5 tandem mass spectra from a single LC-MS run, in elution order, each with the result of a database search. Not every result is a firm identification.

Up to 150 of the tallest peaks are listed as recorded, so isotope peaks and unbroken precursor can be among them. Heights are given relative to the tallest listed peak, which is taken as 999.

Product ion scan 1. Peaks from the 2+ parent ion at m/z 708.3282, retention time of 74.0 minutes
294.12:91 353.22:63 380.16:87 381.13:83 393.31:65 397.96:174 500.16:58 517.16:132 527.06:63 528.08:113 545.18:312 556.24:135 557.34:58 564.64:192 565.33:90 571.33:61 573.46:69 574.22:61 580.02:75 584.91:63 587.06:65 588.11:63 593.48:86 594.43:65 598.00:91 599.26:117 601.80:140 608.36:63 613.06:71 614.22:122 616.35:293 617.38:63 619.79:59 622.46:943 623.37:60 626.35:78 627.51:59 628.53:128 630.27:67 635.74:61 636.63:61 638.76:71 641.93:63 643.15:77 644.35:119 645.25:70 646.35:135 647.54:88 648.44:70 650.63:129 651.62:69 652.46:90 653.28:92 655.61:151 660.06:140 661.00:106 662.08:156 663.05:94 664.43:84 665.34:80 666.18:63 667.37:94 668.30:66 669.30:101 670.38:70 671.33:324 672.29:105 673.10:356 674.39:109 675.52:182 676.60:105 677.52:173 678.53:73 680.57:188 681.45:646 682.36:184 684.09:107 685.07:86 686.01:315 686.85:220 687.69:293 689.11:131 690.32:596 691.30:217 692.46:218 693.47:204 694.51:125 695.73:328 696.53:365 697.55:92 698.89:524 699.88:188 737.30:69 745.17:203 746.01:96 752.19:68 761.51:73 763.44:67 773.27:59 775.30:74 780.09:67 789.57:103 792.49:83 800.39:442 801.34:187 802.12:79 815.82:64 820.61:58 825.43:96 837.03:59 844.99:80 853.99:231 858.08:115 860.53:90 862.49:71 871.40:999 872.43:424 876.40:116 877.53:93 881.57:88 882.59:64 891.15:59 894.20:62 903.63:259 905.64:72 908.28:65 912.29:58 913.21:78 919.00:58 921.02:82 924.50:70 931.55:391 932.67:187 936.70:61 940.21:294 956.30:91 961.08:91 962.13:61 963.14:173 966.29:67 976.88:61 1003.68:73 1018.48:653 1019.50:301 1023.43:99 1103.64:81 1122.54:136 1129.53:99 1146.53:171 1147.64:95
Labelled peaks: 294.12 (y2 +FK), 393.31 (y3 +V), 556.24 (y4 +Y), 671.33 (y5 +D), 800.39 (y6 +E), 871.40 (y7 +A), 1018.48 (y8 +F), 1146.53 (y9 +Q), 622.46 (y10^2+ +P), 545.18 (b4), 616.35 (b5 +A), 1023.43 (b8 +EDY), 1122.54 (b9 +V), 653.28 (y5-H2O), 1129.53 (y9-NH3), 380.16 (b3-H2O), 599.26 (b5-NH3), 557.34 (y4 iso1), 617.38 (b5 iso1), 672.29 (y5 iso1), 801.34 (y6 iso1), 872.43 (y7 iso1), 1019.50 (y8 iso1), 1147.64 (y9 iso1)
Candidate: (cam)-DPQFAEDYVFK
Confidence: 50%
Other candidates: D(cam)PQFAEDYVFK (prob. 20%); anything else (prob. 30%)

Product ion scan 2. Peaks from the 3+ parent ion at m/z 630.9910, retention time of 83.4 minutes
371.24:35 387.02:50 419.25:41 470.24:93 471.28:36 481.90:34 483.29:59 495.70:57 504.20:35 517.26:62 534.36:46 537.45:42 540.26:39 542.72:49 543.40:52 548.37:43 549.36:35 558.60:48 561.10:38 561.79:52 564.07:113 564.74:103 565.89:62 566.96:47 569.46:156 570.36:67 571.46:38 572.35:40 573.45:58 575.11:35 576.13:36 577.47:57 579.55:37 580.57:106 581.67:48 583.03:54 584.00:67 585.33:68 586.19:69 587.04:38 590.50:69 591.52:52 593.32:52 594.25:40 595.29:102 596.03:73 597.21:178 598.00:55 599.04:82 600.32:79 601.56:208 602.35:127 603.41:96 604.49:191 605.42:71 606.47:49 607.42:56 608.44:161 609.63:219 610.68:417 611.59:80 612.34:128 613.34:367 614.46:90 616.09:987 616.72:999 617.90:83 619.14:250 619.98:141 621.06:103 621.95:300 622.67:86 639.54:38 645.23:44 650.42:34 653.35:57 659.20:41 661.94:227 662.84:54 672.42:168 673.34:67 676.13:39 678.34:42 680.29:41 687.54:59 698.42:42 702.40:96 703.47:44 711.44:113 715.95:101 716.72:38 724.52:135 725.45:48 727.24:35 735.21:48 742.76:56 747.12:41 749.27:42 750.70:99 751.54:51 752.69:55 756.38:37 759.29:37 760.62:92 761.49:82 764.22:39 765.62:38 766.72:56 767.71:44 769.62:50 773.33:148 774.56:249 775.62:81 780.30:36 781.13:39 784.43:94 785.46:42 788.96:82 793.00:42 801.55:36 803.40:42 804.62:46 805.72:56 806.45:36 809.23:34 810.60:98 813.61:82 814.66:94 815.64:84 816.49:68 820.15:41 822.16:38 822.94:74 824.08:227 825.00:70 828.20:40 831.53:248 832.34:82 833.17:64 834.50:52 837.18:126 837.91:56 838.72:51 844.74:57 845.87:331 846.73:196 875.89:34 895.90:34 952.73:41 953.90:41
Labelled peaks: 371.24 (y3 +VPR), 470.24 (y4 +V), 569.46 (y5 +V), 698.42 (y6 +E), 788.96 (y14^2+), 845.87 (y15^2+ +N), 595.29 (b5), 597.21 (b11^2+), 661.94 (b12^2+ +E), 711.44 (b13^2+ +V), 810.60 (b15^2+ +VV), 570.36 (y5 iso1)
Candidate: TVNELQNLTAAEVVVPR with a calcium ion in place of two protons (+37.947 Da) (unlocalised)
Confidence: 40%
Other candidates: anything else (prob. 60%)

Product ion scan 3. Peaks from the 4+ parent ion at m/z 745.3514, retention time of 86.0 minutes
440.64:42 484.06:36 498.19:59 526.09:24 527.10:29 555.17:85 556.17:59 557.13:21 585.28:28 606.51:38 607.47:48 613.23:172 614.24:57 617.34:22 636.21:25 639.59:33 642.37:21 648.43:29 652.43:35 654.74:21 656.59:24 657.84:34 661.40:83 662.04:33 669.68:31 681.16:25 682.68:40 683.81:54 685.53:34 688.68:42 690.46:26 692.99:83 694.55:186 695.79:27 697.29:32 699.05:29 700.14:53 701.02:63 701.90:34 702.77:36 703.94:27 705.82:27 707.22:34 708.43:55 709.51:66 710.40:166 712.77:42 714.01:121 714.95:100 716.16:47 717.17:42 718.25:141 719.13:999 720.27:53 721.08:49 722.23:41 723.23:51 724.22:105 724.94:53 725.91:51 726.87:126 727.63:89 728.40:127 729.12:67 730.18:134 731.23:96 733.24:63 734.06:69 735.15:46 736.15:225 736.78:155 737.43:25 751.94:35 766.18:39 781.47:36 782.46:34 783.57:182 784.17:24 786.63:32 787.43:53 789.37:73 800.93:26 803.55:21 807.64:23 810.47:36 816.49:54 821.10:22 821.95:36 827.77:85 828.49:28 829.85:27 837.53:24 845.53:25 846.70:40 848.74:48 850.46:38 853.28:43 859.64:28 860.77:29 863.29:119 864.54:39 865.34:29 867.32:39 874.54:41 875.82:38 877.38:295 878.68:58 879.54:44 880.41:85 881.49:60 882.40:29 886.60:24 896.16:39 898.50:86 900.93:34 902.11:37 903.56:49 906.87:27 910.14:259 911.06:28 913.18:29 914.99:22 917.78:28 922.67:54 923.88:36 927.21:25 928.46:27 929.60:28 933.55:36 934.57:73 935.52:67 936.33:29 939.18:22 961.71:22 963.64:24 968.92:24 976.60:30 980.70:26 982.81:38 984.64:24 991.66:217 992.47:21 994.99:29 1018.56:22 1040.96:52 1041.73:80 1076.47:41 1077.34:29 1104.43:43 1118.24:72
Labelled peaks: none
Candidate: none found

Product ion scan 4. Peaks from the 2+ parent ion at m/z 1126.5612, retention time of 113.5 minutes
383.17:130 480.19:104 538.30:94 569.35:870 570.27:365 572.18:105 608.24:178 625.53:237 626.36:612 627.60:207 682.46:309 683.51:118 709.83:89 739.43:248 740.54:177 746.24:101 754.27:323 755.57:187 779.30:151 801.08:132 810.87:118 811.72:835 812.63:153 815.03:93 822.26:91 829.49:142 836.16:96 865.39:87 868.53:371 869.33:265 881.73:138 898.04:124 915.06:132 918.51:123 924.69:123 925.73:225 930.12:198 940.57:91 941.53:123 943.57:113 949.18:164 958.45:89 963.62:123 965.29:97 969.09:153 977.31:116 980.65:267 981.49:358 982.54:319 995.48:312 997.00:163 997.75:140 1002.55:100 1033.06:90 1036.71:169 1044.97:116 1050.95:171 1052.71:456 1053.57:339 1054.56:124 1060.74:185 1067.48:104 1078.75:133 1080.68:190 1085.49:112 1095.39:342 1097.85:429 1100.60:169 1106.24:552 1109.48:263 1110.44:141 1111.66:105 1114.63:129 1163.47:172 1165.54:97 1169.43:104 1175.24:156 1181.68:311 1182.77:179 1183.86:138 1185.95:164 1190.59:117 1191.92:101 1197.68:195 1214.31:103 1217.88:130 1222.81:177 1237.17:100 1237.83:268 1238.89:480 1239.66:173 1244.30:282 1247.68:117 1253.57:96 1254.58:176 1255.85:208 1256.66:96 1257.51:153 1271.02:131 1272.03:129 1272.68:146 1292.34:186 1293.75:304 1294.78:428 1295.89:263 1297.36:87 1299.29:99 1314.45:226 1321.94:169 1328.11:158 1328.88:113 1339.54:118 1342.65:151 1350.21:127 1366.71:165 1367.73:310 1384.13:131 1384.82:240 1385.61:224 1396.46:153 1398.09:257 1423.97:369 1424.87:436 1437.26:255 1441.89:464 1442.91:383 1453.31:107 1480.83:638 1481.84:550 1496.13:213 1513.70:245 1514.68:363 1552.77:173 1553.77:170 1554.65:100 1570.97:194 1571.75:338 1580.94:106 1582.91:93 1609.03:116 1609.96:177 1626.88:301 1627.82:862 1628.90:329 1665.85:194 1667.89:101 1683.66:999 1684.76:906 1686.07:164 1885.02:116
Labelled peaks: 569.35 (y5), 682.46 (y6 +L), 868.53 (y7 +E(cam)), 981.49 (y8 +I), 1052.71 (y9 +A), 1181.68 (y10 +E), 1294.78 (y11 +I), 1423.97 (y12 +E), 1480.83 (y13 +G), 1627.82 (y14 +F), 980.65 (y17^2+ +FGQ), 829.49 (b7), 958.45 (b8 +E), 1384.82 (b12), 1683.66 (b14 +E(cam)L), 963.62 (y8-H2O), 608.24 (b5-NH3), 754.27 (b6-H2O), 940.57 (b8-H2O), 941.53 (b8-NH3), 1253.57 (b11-H2O), 1254.58 (b11-NH3), 1366.71 (b12-H2O), 1552.77 (b13-H2O), 1665.85 (b14-H2O), 570.27 (y5 iso1), 683.51 (y6 iso1), 869.33 (y7 iso1), 1053.57 (y9 iso1), 1182.77 (y10 iso1), 1295.89 (y11 iso1), 1481.84 (y13 iso1), 1628.90 (y14 iso1), 1684.76 (b14 iso1)
Candidate: EYFGQFGEIEAIE(cam)LPIDPK
Confidence: 75%
Other candidates: anything else (prob. 25%)

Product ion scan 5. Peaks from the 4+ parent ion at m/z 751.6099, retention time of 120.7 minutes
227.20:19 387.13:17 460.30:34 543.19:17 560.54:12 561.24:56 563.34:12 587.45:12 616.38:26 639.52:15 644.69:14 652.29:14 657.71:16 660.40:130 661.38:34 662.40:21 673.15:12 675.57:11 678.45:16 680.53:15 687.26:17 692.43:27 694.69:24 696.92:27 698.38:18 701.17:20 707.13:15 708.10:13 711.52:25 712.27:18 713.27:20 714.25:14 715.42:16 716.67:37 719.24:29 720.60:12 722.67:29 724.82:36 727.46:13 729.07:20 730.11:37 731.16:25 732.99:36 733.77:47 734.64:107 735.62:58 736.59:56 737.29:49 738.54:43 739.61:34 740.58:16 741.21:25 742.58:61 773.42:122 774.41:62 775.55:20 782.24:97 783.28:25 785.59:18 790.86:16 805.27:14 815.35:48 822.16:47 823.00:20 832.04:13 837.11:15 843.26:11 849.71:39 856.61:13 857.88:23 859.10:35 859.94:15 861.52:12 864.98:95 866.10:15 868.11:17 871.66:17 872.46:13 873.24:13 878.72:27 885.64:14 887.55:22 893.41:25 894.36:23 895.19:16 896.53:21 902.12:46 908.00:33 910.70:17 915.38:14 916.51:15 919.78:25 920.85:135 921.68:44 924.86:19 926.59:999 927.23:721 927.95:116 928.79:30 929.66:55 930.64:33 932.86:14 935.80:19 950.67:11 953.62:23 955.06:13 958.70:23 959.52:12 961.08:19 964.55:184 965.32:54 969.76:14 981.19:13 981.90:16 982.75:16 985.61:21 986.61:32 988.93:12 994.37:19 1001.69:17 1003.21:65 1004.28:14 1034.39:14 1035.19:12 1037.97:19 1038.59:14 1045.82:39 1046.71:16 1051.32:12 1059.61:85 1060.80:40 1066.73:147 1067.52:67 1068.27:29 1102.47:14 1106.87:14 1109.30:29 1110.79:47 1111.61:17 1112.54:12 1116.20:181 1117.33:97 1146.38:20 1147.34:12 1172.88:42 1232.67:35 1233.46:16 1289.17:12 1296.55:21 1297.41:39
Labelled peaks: none
Candidate: none found

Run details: Species sampled: Rattus norvegicus. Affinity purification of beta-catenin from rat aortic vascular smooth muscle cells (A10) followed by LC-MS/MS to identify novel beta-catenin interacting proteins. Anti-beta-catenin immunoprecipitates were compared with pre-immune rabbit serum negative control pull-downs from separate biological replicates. Experimental condition: strain: A10 (ATCC CRL-1476); material: aortic vascular smooth muscle cells; medium: high glucose DMEM with 10% fetal bovine serum; treatment: rabbit serum control pull-down; extract: immunoprecipitate eluate. Cleaved with trypsin. Fragment spectra were generated by CID and measured on LTQ Orbitrap Elite. Low-resolution MS/MS; allow 0.5 m/z on fragment masses.